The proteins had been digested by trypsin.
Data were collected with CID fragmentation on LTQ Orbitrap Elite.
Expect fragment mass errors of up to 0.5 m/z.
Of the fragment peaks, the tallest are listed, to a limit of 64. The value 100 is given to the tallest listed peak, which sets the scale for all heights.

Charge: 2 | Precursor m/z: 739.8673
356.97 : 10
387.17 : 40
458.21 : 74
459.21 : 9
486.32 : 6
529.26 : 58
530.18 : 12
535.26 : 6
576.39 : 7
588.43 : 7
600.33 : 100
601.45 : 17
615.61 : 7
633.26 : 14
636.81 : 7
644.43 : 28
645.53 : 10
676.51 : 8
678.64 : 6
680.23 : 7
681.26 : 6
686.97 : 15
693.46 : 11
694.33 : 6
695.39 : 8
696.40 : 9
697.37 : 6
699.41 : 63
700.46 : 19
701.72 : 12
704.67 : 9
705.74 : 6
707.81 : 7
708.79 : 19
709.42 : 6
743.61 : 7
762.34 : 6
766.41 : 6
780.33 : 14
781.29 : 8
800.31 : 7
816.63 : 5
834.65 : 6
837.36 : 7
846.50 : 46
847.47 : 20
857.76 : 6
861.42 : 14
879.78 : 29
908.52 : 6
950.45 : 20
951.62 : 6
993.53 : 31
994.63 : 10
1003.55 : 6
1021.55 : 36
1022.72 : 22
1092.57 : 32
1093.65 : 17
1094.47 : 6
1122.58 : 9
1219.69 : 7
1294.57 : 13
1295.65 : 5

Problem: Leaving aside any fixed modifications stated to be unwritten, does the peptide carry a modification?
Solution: None.

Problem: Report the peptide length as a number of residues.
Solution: Number of residues: 14.

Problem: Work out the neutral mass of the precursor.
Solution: The expression (m/z − 1.00728) × 2 evaluates to 1477.720 Da.

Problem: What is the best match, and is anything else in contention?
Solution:
1) ALGDEFFVAAAPDR 99%

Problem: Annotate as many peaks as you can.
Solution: y3 at 387.17, y4 at 458.21, y4 13C at 459.21, b5 at 486.32, y5 at 529.26, y5 13C at 530.18, y6 at 600.33, y6 13C at 601.45, b6 at 633.26, y13-H2O^2+ at 695.39, y7 at 699.41, y7 13C at 700.46, y13^2+ at 704.67, b7-H2O at 762.34, b7 at 780.33, b7 13C at 781.29, y8 at 846.50, y8 13C at 847.47, b8-H2O at 861.42, b9 at 950.45, b9 13C at 951.62, y9 at 993.53, y9 13C at 994.63, b10-H2O at 1003.55, b10 at 1021.55, b10 13C at 1022.72, b11 at 1092.57, b11 13C at 1093.65, y10 at 1122.58, y11-H2O at 1219.69, y12 at 1294.57, y12 13C at 1295.65

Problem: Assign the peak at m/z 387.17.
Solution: The peak at m/z 387.17 is assigned to y3, which represents the last 3 residues (PDR), charge 1+.